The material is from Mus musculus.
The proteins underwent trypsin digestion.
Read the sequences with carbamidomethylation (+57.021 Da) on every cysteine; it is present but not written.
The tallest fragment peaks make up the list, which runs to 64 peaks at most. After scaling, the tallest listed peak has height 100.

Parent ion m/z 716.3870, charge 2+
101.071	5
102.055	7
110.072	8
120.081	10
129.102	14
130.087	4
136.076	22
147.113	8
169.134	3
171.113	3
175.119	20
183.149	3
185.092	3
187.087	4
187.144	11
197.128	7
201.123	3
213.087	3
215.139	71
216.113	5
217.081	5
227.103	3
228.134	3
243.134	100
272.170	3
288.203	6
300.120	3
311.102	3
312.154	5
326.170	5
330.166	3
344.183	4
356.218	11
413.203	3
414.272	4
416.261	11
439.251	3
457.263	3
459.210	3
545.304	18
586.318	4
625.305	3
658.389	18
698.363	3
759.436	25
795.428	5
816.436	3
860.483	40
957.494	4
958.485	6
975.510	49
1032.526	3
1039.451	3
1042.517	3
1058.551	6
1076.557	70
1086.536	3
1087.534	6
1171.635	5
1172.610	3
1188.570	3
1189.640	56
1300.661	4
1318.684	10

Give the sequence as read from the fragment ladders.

Precursor m/z = 716.3870, charge = 2+, neutral mass = 1430.759 Da.

In the y series, reading runs from the C-terminus and begins at water plus a proton (19.018):
y1 175.119: +156.101 = R
y2 288.203: +113.084 = L/I
y3 416.261: +128.058 = Q
y4 545.304: +129.043 = E
y5 658.389: +113.085 = L/I
y6 759.436: +101.047 = T
y7 860.483: +101.047 = T
y8 975.510: +115.027 = D
y9 1076.557: +101.047 = T
y10 1189.640: +113.083 = L/I
y11 1318.684: +129.044 = E
Whole peptide (MH+) minus the last y ion: 113.08 = L/I

The b-ion series, read from the N-terminus, with a start of 1.007 (one proton):
b2 243.134: +242.127 = tentatively E + L/I, or K + N, order unknown
b3 356.218: +113.084 = L/I
b4 457.263: +101.045 = T

Match = IELTDTTLEQIR, mass (calc.) = 1430.762 Da. The masses do not tell L from I, so that choice is not read from the ladders.

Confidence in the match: 0.99
Explained peaks:
* 101.071 = Q immonium
* 102.055 = E immonium
* 175.119 = y1
* 215.139 = a2
* 217.081 = internal TD
* 243.134 = b2
* 288.203 = y2
* 312.154 = internal LTD-18
* 326.170 = internal ELT-18
* 330.166 = internal LTD
* 344.183 = internal ELT
* 356.218 = b3
* 416.261 = y3
* 439.251 = b4-18
* 457.263 = b4
* 459.210 = internal ELTD
* 545.304 = y4
* 586.318 = y10-18(2+)
* 658.389 = y5
* 759.436 = y6
* 860.483 = y7
* 957.494 = y8-18
* 958.485 = y8-17
* 975.510 = y8
* 1058.551 = y9-18
* 1076.557 = y9
* 1171.635 = y10-18
* 1172.610 = y10-17
* 1189.640 = y10
* 1318.684 = y11